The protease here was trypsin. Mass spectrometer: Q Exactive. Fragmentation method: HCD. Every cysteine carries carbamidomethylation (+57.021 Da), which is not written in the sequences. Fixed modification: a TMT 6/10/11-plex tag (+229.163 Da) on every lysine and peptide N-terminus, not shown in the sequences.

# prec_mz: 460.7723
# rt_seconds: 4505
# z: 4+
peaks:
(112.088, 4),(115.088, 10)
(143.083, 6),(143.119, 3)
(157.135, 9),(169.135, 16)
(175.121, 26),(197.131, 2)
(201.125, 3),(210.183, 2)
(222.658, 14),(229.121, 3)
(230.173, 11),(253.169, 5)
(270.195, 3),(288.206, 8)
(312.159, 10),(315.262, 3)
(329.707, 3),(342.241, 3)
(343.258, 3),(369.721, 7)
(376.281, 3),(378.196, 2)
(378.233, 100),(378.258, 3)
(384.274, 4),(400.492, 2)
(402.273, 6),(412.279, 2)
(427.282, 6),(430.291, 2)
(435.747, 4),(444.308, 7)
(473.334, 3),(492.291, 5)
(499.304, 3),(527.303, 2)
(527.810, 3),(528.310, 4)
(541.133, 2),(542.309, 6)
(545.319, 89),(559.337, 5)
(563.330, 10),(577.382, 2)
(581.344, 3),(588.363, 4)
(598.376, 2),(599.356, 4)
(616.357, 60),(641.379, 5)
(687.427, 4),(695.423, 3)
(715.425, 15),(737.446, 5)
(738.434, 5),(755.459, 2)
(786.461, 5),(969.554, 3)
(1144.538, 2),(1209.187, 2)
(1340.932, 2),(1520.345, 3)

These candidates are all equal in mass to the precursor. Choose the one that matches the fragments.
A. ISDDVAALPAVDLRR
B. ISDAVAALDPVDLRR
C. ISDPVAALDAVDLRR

B
Series b and y, matched ions: 8 for A, 17 for B and 8 for C.

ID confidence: secure
Annotation: 378.23 y6++ | 545.32 b3 | 616.36 b4 | 175.12 y1 | 169.14 PV-CO internal | 715.43 b5 | 222.66 y3++ | 230.17 intact tag | 312.16 DPV internal | 115.09 AA-CO internal | 563.33 y10++ | 444.31 y3 | 369.72 y6-NH3++ | 143.08 AA internal | 427.28 y3-NH3 | 542.31 y4-NH3 | 492.29 y8++ | 559.34 y4 | 737.45 y6-H2O | 738.43 y6-NH3 | 641.38 y5-NH3 | 786.46 b6 | 112.09 imm(R-NH3) | 588.36 a4 | 687.43 a5 | 435.75 y7++ | 343.26 b1 | 581.34 PVDLR internal | 527.81 y9++ | 270.20 LR internal | 329.71 y5++ | 229.12 LD internal | 201.13 LD-CO internal | 315.26 a1 | 755.46 y6 | 430.29 b2 | 412.28 b2-H2O | 197.13 PV internal | 527.30 b3-H2O